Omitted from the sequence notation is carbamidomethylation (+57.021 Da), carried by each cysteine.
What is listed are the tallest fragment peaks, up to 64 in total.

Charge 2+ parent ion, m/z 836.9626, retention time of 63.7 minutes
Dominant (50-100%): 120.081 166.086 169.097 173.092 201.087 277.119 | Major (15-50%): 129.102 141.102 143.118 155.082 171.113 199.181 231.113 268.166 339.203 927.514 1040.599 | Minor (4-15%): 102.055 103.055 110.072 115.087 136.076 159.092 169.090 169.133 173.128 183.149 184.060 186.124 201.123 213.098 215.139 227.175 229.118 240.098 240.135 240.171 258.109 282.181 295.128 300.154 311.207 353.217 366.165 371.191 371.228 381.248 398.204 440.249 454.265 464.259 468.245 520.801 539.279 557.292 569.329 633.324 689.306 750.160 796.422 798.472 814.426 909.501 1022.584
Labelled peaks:
166.086 y1 +F
295.128 y2 +E
366.165 y3 +A
633.324 y6 +PAV
227.175 b2 +IL
371.228 b4 +GS
798.472 b9
927.514 b10 +E
1040.599 b11 +L
277.119 y2-H2O
353.217 b4-H2O
909.501 b10-H2O
1022.584 b11-H2O
199.181 a2
268.166 int. PAV
282.181 int. LPA
300.154 int. VAE
339.203 int. PAVA
371.191 int. AVAE
381.248 int. LPAV
468.245 int. PAVAE
102.055 immonium E
120.081 immonium F
Leading candidate: ILGSLTGGVELPAVAEF (confidence 0.99)
Modifications: none
Calculated monoisotopic mass: 1671.9083 Da
Mass error: +1.4 ppm
Intensity explained: 46%
Cleavages seen: 8 of 16
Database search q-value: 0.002
Precursor neutral mass: 1671.911 Da

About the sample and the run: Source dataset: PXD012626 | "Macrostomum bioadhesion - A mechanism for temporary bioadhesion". The biological material was derived from Macrostomum lignano. Footprint, tail tissue or PNA pull-down proteins reduced (DTT), alkylated (iodoacetamide), digested with trypsin, chymotrypsin, V8, LysC or LysN, ZipTip C18 cleanup; nano-HPLC C18 column coupled to Q Exactive. Digest: trypsin. Tandem mass spectra were obtained on Q Exactive by means of HCD fragmentation.